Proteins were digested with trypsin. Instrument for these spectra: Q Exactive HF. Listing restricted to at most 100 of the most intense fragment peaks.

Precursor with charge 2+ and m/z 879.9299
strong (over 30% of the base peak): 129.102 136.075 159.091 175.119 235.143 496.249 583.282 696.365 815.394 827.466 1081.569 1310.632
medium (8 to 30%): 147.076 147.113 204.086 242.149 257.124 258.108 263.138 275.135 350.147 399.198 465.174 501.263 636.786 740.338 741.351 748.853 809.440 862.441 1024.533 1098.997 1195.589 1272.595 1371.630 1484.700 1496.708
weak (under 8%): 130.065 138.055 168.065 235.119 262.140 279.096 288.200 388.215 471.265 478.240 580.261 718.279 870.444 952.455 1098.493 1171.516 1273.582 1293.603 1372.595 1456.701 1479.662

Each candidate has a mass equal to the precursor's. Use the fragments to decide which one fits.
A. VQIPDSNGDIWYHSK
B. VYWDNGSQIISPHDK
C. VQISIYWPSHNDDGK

B

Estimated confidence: 99%
Peak assignments: 129.10 = y1-H2O | 136.08 = imm. Y | 147.11 = y1 | 159.09 = imm. W | 235.12 = int(PH) | 235.14 = a2 | 242.15 = int(QI) | 262.14 = y2 | 263.14 = b2 | 350.15 = int(YW) | 399.20 = y3 | 465.17 = int(YWD) | 478.24 = y4-H2O | 496.25 = y4 | 583.28 = y5 | 696.37 = y6 | 718.28 = b6-NH3 | 740.34 = y13-NH3++ | 748.85 = y13++ | 809.44 = y7 | 1024.53 = y9 | 1081.57 = y10 | 1195.59 = y11 | 1293.60 = y12-NH3 | 1310.63 = y12 | 1479.66 = y13-NH3 | 1496.71 = y13